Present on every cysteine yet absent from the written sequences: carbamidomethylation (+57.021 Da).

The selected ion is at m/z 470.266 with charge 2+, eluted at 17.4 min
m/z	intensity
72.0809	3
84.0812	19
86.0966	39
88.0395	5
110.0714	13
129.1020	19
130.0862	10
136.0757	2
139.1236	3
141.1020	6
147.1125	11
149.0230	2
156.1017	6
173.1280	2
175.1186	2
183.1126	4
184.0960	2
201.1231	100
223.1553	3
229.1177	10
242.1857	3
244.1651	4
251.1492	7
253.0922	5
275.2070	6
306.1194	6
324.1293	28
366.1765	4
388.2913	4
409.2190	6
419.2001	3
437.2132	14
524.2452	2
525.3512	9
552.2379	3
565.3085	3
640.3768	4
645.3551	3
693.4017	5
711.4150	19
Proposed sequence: DIADHLKK 0.99
PTMs: none
Monoisotopic mass: 938.5185 Da
Explained intensity: 86%
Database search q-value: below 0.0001
Neutral mass: 938.517 Da
Residues whose order the peaks leave open: D1-I2
Assigned peaks: [(84.0812, "imm(K-NH3)"), (86.0966, "imm(L/I)"), (88.0395, "a1"), (110.0714, "imm(H)"), (129.1020, "y1-H2O"), (130.0862, "y1-NH3"), (147.1125, "y1"), (201.1231, "a2"), (223.1553, "internal HL-CO"), (229.1177, "b2"), (242.1857, "internal LK"), (251.1492, "internal HL"), (253.0922, "internal DH"), (275.2070, "y2"), (324.1293, "internal ADH"), (366.1765, "internal DHL"), (388.2913, "y3"), (437.2132, "internal IADH"), (524.2452, "a5"), (525.3512, "y4"), (552.2379, "b5"), (640.3768, "y5"), (693.4017, "y6-H2O"), (711.4150, "y6")]

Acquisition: The sample material stems from Schistosoma mansoni. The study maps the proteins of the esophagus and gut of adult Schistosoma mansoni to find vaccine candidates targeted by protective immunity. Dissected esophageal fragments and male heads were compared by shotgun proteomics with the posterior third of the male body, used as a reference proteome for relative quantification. Protease used: trypsin.